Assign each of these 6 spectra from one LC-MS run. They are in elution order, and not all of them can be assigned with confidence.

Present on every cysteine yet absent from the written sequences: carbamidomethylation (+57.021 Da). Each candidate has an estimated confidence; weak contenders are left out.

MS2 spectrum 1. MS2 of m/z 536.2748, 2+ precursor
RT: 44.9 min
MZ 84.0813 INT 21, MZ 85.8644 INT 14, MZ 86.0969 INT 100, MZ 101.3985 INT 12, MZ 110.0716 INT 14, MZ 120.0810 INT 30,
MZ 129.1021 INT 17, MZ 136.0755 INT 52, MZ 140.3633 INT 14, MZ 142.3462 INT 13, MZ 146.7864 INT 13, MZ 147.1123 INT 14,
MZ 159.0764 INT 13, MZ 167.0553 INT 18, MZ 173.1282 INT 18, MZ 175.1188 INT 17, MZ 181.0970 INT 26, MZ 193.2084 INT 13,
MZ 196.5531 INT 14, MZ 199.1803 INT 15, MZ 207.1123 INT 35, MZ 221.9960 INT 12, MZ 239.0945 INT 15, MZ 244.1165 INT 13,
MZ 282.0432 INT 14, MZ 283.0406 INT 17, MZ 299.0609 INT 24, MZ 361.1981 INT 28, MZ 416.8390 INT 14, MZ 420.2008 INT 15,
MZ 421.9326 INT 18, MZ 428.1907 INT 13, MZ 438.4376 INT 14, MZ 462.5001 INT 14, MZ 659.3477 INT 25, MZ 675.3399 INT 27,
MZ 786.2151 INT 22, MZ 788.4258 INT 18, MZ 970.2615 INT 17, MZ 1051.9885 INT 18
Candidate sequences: unidentified
Observed mass: 1070.535 Da

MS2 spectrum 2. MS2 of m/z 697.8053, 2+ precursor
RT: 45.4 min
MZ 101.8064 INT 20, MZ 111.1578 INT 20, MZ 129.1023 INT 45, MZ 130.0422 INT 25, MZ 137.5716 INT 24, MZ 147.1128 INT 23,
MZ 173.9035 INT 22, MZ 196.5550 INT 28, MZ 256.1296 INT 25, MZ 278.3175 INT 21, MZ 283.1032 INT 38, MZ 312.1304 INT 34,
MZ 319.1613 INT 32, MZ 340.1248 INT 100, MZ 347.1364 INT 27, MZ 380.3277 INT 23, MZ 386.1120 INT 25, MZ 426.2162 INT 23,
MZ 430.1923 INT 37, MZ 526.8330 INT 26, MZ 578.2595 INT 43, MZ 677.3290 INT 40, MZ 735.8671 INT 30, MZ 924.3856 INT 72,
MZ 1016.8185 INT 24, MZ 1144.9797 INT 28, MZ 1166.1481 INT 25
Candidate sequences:
  EGGGGISCVMQDGK (fairly confident, 90%)
Chemical formula: C54H91N17O22S2 | Observed mass: 1393.596 Da | Order not shown by the fragments: E1-I6, S7-C8, M10-Q11, D12-G13
Peak identities:
b5-H2O 340.12
y8 924.39
y1-H2O 129.10
y5 578.26
y6 677.33
b4-H2O 283.10
y4-NH3 430.19
y3 319.16
internal SCV 347.14
y1 147.11

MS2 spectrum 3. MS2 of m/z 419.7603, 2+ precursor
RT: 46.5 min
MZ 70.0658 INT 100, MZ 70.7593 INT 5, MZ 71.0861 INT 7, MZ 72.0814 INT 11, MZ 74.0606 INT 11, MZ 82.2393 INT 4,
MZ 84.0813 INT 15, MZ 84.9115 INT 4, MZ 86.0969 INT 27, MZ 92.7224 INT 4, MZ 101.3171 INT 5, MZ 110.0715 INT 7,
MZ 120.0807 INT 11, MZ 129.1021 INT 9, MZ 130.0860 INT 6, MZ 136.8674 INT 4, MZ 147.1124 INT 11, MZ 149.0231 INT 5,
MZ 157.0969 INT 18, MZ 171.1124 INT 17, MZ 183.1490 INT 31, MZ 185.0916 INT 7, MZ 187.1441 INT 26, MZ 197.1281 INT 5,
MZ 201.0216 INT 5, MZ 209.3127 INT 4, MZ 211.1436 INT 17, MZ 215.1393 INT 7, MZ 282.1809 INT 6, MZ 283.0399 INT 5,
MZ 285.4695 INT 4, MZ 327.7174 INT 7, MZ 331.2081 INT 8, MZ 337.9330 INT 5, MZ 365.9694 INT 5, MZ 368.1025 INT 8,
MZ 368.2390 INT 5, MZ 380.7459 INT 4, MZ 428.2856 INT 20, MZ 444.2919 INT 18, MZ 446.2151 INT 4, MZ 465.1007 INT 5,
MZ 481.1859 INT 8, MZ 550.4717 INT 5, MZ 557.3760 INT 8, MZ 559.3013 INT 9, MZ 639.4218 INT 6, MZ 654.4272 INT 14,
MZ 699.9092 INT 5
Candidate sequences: not identified
Observed mass: 837.506 Da

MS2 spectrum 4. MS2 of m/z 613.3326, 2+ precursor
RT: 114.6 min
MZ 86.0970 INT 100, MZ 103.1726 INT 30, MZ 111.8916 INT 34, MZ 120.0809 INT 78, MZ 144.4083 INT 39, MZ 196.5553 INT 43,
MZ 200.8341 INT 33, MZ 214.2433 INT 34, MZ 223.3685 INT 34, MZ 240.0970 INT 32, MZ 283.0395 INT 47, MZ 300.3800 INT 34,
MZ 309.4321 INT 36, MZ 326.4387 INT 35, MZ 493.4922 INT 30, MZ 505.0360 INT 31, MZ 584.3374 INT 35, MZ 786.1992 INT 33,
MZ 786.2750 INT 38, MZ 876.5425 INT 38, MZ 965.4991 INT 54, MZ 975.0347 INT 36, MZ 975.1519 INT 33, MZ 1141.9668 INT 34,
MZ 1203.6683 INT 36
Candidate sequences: no confident match
Observed mass: 1224.651 Da

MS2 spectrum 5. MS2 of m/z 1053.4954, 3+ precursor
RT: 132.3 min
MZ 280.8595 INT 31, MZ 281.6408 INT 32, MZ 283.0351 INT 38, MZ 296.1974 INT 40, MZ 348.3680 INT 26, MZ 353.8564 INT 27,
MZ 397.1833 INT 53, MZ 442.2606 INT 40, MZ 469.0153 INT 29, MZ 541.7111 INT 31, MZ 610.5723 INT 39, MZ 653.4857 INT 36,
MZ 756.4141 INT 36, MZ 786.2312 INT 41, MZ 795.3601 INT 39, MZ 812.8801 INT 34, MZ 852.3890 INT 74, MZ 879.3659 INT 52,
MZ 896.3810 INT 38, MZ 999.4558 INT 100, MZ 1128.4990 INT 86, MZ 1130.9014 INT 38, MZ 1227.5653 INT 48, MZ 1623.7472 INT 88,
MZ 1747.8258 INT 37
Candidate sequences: no reliable match
Observed mass: 3157.464 Da

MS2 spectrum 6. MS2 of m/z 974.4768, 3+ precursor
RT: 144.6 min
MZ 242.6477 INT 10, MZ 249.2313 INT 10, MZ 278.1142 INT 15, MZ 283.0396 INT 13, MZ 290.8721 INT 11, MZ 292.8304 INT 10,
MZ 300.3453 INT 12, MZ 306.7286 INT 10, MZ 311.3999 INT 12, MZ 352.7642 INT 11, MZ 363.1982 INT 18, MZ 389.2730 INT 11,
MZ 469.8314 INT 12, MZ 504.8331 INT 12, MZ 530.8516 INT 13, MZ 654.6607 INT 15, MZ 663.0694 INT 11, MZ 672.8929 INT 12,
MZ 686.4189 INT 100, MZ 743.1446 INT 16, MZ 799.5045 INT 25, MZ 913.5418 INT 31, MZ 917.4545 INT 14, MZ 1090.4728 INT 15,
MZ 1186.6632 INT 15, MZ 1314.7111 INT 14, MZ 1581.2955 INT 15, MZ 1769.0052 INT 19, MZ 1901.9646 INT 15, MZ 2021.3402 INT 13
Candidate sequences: no peptide assigned
Observed mass: 2920.409 Da

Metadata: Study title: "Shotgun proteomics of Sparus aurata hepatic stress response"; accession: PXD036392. Material from Sparus aurata was analysed. Proteins were subjected to digestion with trypsin. These spectra were measured on Q Exactive.